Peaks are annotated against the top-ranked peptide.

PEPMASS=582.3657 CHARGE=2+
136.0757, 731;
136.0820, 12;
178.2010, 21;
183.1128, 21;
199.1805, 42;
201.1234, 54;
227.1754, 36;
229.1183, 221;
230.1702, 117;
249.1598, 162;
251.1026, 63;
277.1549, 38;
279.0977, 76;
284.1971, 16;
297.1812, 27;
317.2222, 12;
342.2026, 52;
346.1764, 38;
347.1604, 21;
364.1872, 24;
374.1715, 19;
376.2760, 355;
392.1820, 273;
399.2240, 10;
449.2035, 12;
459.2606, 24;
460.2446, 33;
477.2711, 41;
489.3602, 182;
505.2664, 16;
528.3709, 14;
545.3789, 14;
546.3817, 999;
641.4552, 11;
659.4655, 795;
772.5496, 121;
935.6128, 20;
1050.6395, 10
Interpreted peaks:
136.0757: imm(Y)
199.1805: int(IL-CO)
201.1234: a2
227.1754: int(IL)
229.1183: b2
230.1702: intact tag
249.1598: int(YI-CO)
251.1026: int(DY-CO)
277.1549: int(YI)
279.0977: int(DY)
284.1971: int(ILG)
364.1872: a3
374.1715: b3-H2O
376.2760: y1
392.1820: b3
477.2711: a4
489.3602: y2
505.2664: b4
528.3709: y3-H2O
546.3817: y3
641.4552: y4-H2O
659.4655: y4
772.5496: y5
935.6128: y6
1050.6395: y7
Assignment: LDYILGLK(+229.16) [0.99]
Modified residues: a TMT 6/10/11-plex tag on K8; Theoretical neutral mass: 1162.7165 Da; Precursor mass error: +0.3 ppm; Intensity explained: 94%; Backbone bonds with an ion: 7 of 7; Organism: Mus musculus; Precursor neutral mass: 1162.717 Da; Order not shown by the fragments: none

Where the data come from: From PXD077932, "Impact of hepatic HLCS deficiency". The biological material was derived from Mus musculus. Sample conditions: run type: fraction series; material: liver; genotype: Hlcs floxed; time: 24 h fasted; tmt mix: eGFP-injected control and iCre-injected Hlcs liver knockout; fraction: 6. Peptides were generated by digestion with trypsin. Spectra from Orbitrap Fusion Lumos, fragmentation method HCD.